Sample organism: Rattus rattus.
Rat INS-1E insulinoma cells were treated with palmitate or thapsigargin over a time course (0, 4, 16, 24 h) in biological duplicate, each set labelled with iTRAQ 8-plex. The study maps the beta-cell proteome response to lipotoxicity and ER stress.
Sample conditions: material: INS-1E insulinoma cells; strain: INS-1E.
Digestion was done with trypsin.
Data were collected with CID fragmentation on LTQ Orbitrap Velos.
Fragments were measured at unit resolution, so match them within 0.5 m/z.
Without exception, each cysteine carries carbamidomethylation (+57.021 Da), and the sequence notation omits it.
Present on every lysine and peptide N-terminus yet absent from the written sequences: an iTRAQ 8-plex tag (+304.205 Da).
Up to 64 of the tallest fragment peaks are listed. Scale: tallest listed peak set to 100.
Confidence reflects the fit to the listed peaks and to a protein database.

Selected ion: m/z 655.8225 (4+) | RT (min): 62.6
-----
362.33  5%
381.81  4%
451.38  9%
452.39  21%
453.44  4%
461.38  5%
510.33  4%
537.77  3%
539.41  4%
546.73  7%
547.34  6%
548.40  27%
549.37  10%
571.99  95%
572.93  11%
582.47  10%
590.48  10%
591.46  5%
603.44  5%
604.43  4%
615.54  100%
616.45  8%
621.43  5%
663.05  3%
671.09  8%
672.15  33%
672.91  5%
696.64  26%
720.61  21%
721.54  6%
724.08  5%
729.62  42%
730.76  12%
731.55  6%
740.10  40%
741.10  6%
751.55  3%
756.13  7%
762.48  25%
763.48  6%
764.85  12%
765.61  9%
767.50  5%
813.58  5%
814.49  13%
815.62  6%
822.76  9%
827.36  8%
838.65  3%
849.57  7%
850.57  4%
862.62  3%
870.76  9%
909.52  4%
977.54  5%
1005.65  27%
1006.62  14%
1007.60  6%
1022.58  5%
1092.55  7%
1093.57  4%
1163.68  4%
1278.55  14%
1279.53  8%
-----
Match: FSGW[Dioxidation]YDADLSPAGHEEAK, probability 0.85 / none of these, probability 0.15
Modifications: dioxidation on W4; Monoisotopic mass: 2619.2703 Da; Matched intensity: 64%; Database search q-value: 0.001; From protein: Phosphoglycerate mutase 1 (Pgam1, P25113); Position in protein: 22-39; Observed mass: 2619.261 Da
Matched peaks: 451.38 y1; 571.99 y8++; 615.54 y9++; 672.15 y10++; 729.62 y11++; 764.85 y12++; 822.76 y13++; 452.39 b1; 539.41 b2; 814.49 b4; 977.54 b5; 1092.55 b6; 1163.68 b7; 582.47 b7++; 1278.55 b8; 696.64 b9++; 740.10 b10++; 762.48 y4-H2O; 720.61 y11-H2O++; 453.44 b1 iso1; 815.62 b4 iso1; 1093.57 b6 iso1; 1279.53 b8 iso1